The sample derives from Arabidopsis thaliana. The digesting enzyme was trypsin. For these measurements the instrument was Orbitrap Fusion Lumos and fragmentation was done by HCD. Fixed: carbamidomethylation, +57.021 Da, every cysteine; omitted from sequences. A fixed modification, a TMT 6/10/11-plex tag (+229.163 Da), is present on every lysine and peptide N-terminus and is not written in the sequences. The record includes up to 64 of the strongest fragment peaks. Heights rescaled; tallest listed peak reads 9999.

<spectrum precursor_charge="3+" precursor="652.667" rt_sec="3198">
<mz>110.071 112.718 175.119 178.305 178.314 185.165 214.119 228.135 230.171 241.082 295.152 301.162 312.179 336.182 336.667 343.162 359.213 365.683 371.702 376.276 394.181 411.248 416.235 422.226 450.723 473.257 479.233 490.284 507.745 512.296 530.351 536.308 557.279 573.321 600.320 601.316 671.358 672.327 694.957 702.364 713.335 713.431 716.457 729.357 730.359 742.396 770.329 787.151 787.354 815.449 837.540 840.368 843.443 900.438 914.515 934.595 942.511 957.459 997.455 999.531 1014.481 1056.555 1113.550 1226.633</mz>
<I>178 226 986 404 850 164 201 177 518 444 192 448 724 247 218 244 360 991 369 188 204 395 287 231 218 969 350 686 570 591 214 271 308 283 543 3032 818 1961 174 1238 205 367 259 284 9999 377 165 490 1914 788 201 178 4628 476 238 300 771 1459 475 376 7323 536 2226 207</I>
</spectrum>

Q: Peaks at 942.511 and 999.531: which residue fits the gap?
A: Subtraction gives 57.020, which matches the residue mass of glycine (G) (57.021).

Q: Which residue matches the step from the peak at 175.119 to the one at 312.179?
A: Difference 137.060, in line with histidine (H) (residue mass 137.059).

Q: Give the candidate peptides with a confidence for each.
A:
  EGGQELVGGLDCTVHR | 99%

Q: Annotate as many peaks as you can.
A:
- 110.071: imm H
- 175.119: y1
- 214.119: internal VGG
- 228.135: internal GGL
- 230.171: whole tag
- 295.152: y2-NH3
- 312.179: y2
- 336.667: y5++
- 343.162: internal GGLD
- 359.213: b1
- 394.181: y6++
- 411.248: y3
- 416.235: b2
- 450.723: y7++
- 473.257: b3
- 479.233: y8++
- 507.745: y9++
- 512.296: y4
- 557.279: y10++
- 573.321: a4
- 601.316: b4
- 672.327: y5
- 702.364: a5
- 713.335: b5-NH3
- 730.359: b5
- 770.329: y6-NH3
- 787.354: y6
- 815.449: a6
- 843.443: b6
- 900.438: y7
- 914.515: a7
- 942.511: b7
- 957.459: y8
- 997.455: y9-NH3
- 999.531: b8
- 1014.481: y9
- 1056.555: b9
- 1113.550: y10
- 1226.633: y11

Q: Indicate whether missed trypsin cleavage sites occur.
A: There are none.

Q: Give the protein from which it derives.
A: Probable pyridoxal 5'-phosphate synthase subunit PDX2 (PDX2, Q8LAD0), residues 93 to 108.

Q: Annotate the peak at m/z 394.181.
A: m/z 394.181, ion y6++, the last 6 residues (DCTVHR), charge 2+.

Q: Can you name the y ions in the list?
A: y1, y2, y3, y4, y5, y6, y7, y8, y9, y10 and y11.